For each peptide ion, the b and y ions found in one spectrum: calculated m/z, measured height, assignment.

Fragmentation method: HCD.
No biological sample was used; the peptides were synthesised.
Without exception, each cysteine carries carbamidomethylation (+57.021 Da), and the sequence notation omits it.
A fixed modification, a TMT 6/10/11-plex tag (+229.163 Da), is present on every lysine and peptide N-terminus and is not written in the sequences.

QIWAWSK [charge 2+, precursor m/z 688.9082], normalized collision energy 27
358.229/999 "b1"
376.276/233 "y1"
463.308/433 "y2"
471.313/833 "b2"
649.387/300 "y3"
657.392/266 "b3"
720.424/233 "y4"
728.429/200 "b4"
906.503/266 "y5"
914.509/67 "b5"
1019.588/166 "y6"

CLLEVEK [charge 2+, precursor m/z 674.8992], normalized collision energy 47
376.276/290 "y1"
390.201/999 "b1"
503.285/440 "b2"
505.318/160 "y2"
604.387/100 "y3"
616.369/230 "b3"
733.429/50 "y4"
745.412/270 "b4"
844.480/30 "b5"
846.513/40 "y5"
959.597/10 "y6"
973.523/10 "b6"

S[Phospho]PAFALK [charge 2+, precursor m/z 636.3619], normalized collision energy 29
376.276/180 "y1"
397.169/999 "b1"
438.281/20 "y6 2+"
489.360/110 "y2"
560.397/160 "y3"
565.258/60 "b3"
707.465/80 "y4"
712.327/60 "b4"
778.502/10 "y5"
783.364/30 "b5"
875.555/569 "y6"
896.448/20 "b6"

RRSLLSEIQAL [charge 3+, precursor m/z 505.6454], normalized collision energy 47
132.102/509 "y1"
203.139/170 "y2"
271.690/40 "b2 2+"
315.206/40 "b3 2+"
371.748/70 "b4 2+"
386.271/40 "b1"
428.290/90 "b5 2+"
471.806/200 "b6 2+"
536.327/999 "b7 2+"
542.372/20 "b2"
592.869/140 "b8 2+"
656.899/40 "b9 2+"
742.489/10 "b4"
886.524/10 "y8"
942.605/20 "b6"
1071.647/30 "b7"

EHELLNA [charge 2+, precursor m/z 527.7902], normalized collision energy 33
204.098/190 "y2"
317.182/40 "y3"
359.213/50 "b1"
369.703/999 "b4 2+"
426.245/190 "b5 2+"
483.266/160 "b6 2+"
496.272/200 "b2"
625.314/529 "b3"
738.398/450 "b4"
851.482/160 "b5"

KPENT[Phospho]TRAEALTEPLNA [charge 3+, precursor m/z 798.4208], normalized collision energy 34
204.098/837 "y2"
294.218/310 "b1 2+"
317.182/81 "y3"
407.265/135 "b3 2+"
414.235/648 "y4"
464.287/40 "b4 2+"
587.428/634 "b1"
683.368/175 "b7 2+"
718.887/54 "b8 2+"
783.408/189 "b9 2+"
818.927/162 "b10 2+"
875.469/324 "b11 2+"
925.992/81 "b12 2+"
990.514/999 "b13 2+"
1039.040/81 "b14 2+"
1095.582/135 "b15 2+"

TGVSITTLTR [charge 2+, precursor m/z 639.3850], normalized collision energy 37
175.119/999 "y1"
276.167/140 "y2"
331.218/380 "b1"
388.239/250 "b2"
389.251/120 "y3"
487.308/430 "b3"
490.298/100 "y4"
574.340/789 "b4"
591.346/160 "y5"
687.424/509 "b5"
704.430/100 "y6"
788.472/450 "b6"
791.462/400 "y7"
889.519/529 "b7"
890.531/240 "y8"
947.552/589 "y9"
1002.603/170 "b8"
1103.651/310 "b9"

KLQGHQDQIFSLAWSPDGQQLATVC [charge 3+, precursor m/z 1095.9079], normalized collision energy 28
179.048/280 "y1"
278.117/140 "y2"
379.165/70 "y3"
450.202/50 "y4"
511.829/30 "b5 2+"
563.286/30 "y5"
575.858/20 "b6 2+"
587.428/20 "b1"
633.372/120 "b7 2+"
691.344/30 "y6"
697.401/90 "b8 2+"
753.943/290 "b9 2+"
827.477/270 "b10 2+"
870.994/220 "b11 2+"
927.536/330 "b12 2+"
963.054/999 "b13 2+"
1056.094/480 "b14 2+"
1088.504/140 "y10"
1099.610/519 "b15 2+"
1175.536/80 "y11"
1205.650/150 "b17 2+"
1234.160/50 "b18 2+"
1265.737/40 "b7"
1298.190/110 "b19 2+"
1418.761/80 "b21 2+"
1454.280/60 "b22 2+"

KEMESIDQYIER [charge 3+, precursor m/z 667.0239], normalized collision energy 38
175.119/969 "y1"
294.218/140 "b1 2+"
304.162/90 "y2"
358.739/400 "b2 2+"
417.246/80 "y3"
424.259/240 "b3 2+"
488.781/350 "b4 2+"
532.297/420 "b5 2+"
580.309/110 "y4"
587.428/60 "b1"
588.839/150 "b6 2+"
646.352/999 "b7 2+"
708.367/729 "y5"
710.381/679 "b8 2+"
716.471/50 "b2"
791.913/90 "b9 2+"
823.394/190 "y6"
848.455/40 "b10 2+"
912.976/110 "b11 2+"
936.479/100 "y7"
976.554/40 "b4"
1023.511/170 "y8"
1063.586/70 "b5"
1152.553/80 "y9"
1283.594/70 "y10"
1291.697/70 "b7"
1412.636/40 "y11"

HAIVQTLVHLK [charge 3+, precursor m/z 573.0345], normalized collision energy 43
219.637/30 "b2 2+"
276.179/160 "b3 2+"
313.713/400 "y3 2+"
325.713/130 "b4 2+"
363.247/20 "y4 2+"
367.229/280 "b1"
376.276/959 "y1"
389.742/190 "b5 2+"
438.266/699 "b2"
440.266/140 "b6 2+"
489.360/999 "y2"
551.350/899 "b3"
626.419/549 "y3"
650.419/539 "b4"
725.487/180 "y4"
778.477/190 "b5"
838.571/50 "y5"
879.525/120 "b6"
939.619/30 "y6"
992.609/60 "b7"
1067.677/10 "y7"
1091.677/50 "b8"

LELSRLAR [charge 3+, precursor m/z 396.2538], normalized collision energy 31
175.119/340 "y1"
246.156/180 "y2"
258.174/30 "y4 2+"
301.690/40 "y5 2+"
343.254/330 "b1"
358.232/559 "y6 2+"
359.240/390 "y3"
414.761/270 "b5 2+"
422.754/140 "y7 2+"
471.303/130 "b6 2+"
472.297/999 "b2"
506.821/250 "b7 2+"
672.413/60 "b4"

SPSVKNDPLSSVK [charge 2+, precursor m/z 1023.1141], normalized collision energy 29
317.202/210 "b1"
376.276/320 "y1"
475.344/80 "y2"
501.287/50 "b3"
562.376/110 "y3"
593.845/230 "b7 2+"
600.355/70 "b4"
649.408/120 "y4"
698.914/30 "b9 2+"
723.440/50 "y9 2+"
742.430/20 "b10 2+"
762.492/20 "y5"
772.974/30 "y10 2+"
785.946/40 "b11 2+"
835.480/20 "b12 2+"
859.545/999 "y6"
865.017/420 "y12 2+"
957.613/90 "b5"
974.572/60 "y7"
1071.656/90 "b6"
1088.615/80 "y8"
1186.683/849 "b7"
1396.820/40 "b9"
1445.873/50 "y9"
1483.852/20 "b10"
1544.941/10 "y10"
1570.884/30 "b11"
1631.973/10 "y11"
1669.953/40 "b12"
1729.026/70 "y12"

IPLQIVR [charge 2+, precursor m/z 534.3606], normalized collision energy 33
175.119/370 "y1"
274.187/20 "y2"
343.254/749 "b1"
363.237/20 "y6 2+"
387.271/20 "y3"
515.330/20 "y4"
553.391/80 "b3"
628.414/10 "y5"
681.450/220 "b4"
725.467/999 "y6"
794.534/170 "b5"
893.602/120 "b6"